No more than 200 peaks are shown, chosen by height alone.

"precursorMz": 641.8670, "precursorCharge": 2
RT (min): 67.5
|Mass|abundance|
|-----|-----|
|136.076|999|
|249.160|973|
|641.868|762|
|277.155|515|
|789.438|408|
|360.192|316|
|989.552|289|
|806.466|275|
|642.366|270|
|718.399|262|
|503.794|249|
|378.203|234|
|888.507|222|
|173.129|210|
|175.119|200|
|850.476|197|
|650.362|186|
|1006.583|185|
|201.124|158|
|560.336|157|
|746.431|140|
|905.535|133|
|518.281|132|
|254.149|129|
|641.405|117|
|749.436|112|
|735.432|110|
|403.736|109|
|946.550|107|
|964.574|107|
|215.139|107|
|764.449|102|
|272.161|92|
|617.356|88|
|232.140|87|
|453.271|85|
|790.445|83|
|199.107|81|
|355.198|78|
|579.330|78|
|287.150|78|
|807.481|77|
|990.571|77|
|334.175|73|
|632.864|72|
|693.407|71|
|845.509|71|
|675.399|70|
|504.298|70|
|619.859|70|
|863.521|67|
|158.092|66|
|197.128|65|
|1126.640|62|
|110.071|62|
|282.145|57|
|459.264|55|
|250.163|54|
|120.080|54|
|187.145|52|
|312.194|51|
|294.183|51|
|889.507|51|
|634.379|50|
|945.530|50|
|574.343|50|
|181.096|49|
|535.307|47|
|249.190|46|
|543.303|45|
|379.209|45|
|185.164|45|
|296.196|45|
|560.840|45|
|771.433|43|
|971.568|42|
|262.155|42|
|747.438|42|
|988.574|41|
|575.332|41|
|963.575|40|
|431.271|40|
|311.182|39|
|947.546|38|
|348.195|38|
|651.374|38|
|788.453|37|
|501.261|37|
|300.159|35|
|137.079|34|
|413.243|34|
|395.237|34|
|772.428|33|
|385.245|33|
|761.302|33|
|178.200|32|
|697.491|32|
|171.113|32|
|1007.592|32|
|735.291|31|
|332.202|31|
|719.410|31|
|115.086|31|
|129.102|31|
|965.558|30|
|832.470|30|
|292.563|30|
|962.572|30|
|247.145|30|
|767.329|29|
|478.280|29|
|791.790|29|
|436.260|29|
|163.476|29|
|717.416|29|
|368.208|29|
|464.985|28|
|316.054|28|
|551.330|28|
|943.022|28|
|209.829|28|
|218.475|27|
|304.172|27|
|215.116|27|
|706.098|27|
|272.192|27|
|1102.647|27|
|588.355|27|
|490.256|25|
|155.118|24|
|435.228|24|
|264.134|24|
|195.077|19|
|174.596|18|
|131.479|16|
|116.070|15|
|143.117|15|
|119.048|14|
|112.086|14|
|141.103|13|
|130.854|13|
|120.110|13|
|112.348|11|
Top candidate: YLTVATVFRGR
Est. probability: 0.99
Theoretical neutral mass: 1281.7194 Da
Explained intensity: 68%
Source protein: Tubulin beta-3 chain (Tubb3, Q9ERD7)
Position in protein: 310-320
Identified fragments:
* 112.086 = imm R-NH3
* 120.080 = imm F
* 136.076 = imm Y
* 137.079 = imm Y M+1
* 143.117 = internal VA-CO
* 158.092 = y1-NH3
* 171.113 = internal VA
* 173.129 = internal TV-CO
* 175.119 = y1
* 187.145 = internal LT-CO
* 197.128 = internal LT-H2O
* 201.124 = internal TV
* 215.116 = y2-NH3
* 215.139 = internal LT
* 232.140 = y2
* 247.145 = internal VF
* 249.160 = a2
* 250.163 = a2 M+1
* 254.149 = internal TVA-H2O
* 272.161 = internal TVA
* 277.155 = b2
* 348.195 = internal TVF
* 360.192 = b3-H2O
* 378.203 = b3
* 379.209 = b3 M+1
* 385.245 = internal LTVA
* 403.736 = y7++
* 453.271 = y8++
* 459.264 = b4-H2O
* 503.794 = y9++
* 504.298 = y9++ M+1
* 518.281 = y4-NH3
* 535.307 = y4
* 551.330 = y10-H2O++
* 560.336 = y10++
* 560.840 = y10++ M+1
* 617.356 = y5-NH3
* 632.864 = p-H2O++
* 634.379 = y5
* 641.868 = p++
* 642.366 = p++ M+1
* 717.416 = y6-H2O
* 718.399 = y6-NH3
* 735.432 = y6
* 788.453 = y7-H2O
* 789.438 = y7-NH3
* 790.445 = y7-NH3 M+1
* 806.466 = y7
* 888.507 = y8-NH3
* 889.507 = y8-NH3 M+1
* 905.535 = y8
* 988.574 = y9-H2O
* 989.552 = y9-NH3
* 1006.583 = y9
* 1007.592 = y9 M+1
* 1102.647 = y10-NH3

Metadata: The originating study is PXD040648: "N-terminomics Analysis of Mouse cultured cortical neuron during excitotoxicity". The sample was obtained from Mus musculus. Conditions of this sample: strain: C57BL/6; material: primary cortical neurons (embryonic, 7 days in vitro); medium: neurobasal medium with B27; extract: N-terminal peptide enrichment (TAILS); fraction: fraction 2. Digestion was done with trypsin. MS instrument: LTQ Orbitrap | fragmentation: HCD.